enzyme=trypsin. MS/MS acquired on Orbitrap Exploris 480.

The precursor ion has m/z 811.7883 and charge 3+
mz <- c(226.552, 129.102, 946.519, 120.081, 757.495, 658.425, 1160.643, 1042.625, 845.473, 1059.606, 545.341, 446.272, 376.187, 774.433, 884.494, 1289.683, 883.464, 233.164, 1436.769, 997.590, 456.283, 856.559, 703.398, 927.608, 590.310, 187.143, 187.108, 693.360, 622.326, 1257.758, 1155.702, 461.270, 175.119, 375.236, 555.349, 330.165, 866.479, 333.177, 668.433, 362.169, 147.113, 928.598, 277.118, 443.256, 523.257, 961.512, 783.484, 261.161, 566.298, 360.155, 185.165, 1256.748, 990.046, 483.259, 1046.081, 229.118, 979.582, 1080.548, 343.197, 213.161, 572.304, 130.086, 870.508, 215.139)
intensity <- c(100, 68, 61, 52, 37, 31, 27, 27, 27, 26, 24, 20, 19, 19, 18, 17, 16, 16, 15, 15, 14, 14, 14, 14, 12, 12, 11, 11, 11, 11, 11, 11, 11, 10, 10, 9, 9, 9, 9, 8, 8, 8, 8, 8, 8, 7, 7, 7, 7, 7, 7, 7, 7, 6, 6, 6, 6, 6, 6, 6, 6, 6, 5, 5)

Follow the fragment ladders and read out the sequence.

The precursor at m/z 811.7883, charge 3+, has a neutral mass of 2432.343 Da.

Take water plus a proton (19.018) as the start and read the y series from the C-terminus:
y1 147.113: +128.095 = K
y(n) 333.177: +186.064 = a gap that fits W, or A + D, or E + G (order open)
y(n) 461.270: +128.093 = K
y(n) 590.310: +129.040 = E
y(n) 703.398: +113.088 = L/I
y(n) 774.433: +71.035 = A
y(n) 845.473: +71.040 = A
y(n) 946.519: +101.046 = T
y(n) 1059.606: +113.087 = L/I
y(n) 1160.643: +101.037 = T
y(n) 1289.683: +129.040 = E
y(n) 1436.769: +147.086 = F
Remaining mass between the last y ion and MH+: 996.58 = an unassigned stretch

b series | from N-terminus | start H+ (1.007):
b(n) 343.197: +342.190 = a gap that fits R + W (order open)
b(n) 456.283: +113.086 = L/I
b(n) 555.349: +99.066 = V
b(n) 668.433: +113.084 = L/I
b(n) 997.590: +329.157 = an unassigned stretch

Partial sequence: (342.190 Da)LVL(329.157 Da)FETLTAALEK(186.064 Da)K. Leu and Ile weigh the same, so both are written L.

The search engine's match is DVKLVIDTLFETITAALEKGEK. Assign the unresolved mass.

DVK accounts for the 342.190 gap (calc. 342.190).
DTL accounts for the 329.157 gap (calc. 329.159).
GE accounts for the 186.064 gap (calc. 186.064).
The whole peptide comes to 2432.341 Da, against 2432.343 measured.

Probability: 99%
Annotation: 147.113 [y1], 333.177 [y3], 461.270 [y4], 590.310 [y5], 703.398 [y6], 774.433 [y7], 845.473 [y8], 946.519 [y9], 1059.606 [y10], 1160.643 [y11], 1289.683 [y12], 1436.769 [y13], 883.464 [y16++], 1046.081 [y19++], 343.197 [b3], 456.283 [b4], 555.349 [b5], 668.433 [b6], 997.590 [b9], 129.102 [y1-H2O], 130.086 [y1-NH3], 443.256 [y4-H2O], 572.304 [y5-H2O], 979.582 [b9-H2O], 187.108 [a2], 185.165 [int(LV-CO)], 187.143 [int(TL-CO)], 213.161 [int(LV)], 215.139 [int(TL)], 229.118 [int(ID)], 233.164 [int(LF-CO)], 261.161 [int(LF)], 277.118 [int(FE)], 330.165 [int(IDT)], 120.081 [F immonium]